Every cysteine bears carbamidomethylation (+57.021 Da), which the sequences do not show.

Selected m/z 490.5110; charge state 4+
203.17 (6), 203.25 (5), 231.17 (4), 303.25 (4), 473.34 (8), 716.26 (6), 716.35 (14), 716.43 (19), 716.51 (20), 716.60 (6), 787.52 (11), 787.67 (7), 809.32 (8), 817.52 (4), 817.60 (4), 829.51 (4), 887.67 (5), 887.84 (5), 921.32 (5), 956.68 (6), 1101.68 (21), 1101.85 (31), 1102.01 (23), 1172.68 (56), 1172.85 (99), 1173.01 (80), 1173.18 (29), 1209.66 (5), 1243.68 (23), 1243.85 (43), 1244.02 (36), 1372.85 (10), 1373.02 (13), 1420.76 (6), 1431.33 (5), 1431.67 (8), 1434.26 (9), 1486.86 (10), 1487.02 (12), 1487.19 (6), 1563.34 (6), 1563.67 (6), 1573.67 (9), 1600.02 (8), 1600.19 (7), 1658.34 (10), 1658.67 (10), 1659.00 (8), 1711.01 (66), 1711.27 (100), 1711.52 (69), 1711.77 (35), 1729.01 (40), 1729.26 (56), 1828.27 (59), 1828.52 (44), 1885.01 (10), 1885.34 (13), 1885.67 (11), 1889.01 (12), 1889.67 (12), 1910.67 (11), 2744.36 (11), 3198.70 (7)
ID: MVEINEAADVLLDKDKR (confident)
Mass error: +0.3 ppm | Share of listed intensity explained: 30% | Bond coverage: 10 of 16 | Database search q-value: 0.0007 | Precursor neutral mass: 1958.015 Da | Residues whose order the peaks leave open: D9-V10, L11-D15, K16-R17
Peak labels:
1172.85,y10
1828.27,y16
1729.26,y15
1243.85,y11
1101.85,y9
716.51,b6
1373.02,y12
1487.02,y13
787.52,b7
473.34,b4
1600.02,y14
203.17,a2
956.68,b9-NH3
887.84,y7
231.17,b2
303.25,y2

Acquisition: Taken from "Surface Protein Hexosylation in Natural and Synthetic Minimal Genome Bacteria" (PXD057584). Species in the dataset: Mycoplasmoides genitalium G37 and Mycoplasma mycoides subsp. capri str. GM12. The study tests whether the surface protein hexosylation system, which uses hexoses cleaved from exogenous oligosaccharides, is conserved in minimal-genome mycoplasmas, including the synthetic minimal bacterium JCVI-Syn3A. Membrane-enriched proteins were digested and analysed by LC-MS/MS to find hexosylated peptides and sites. Experimental condition: strain: JCVI-Syn3A; material: membrane-enriched cell fraction; genotype: synthetic minimal genome; medium: SP4 medium with 3 mg/mL maltose; time: stationary phase; extract: trypsin/Lys-C digest, C18 cleanup. Protease: trypsin. Tandem mass spectra were obtained on LTQ Orbitrap Velos Pro. The fragment scans are low resolution (about ±0.5 m/z).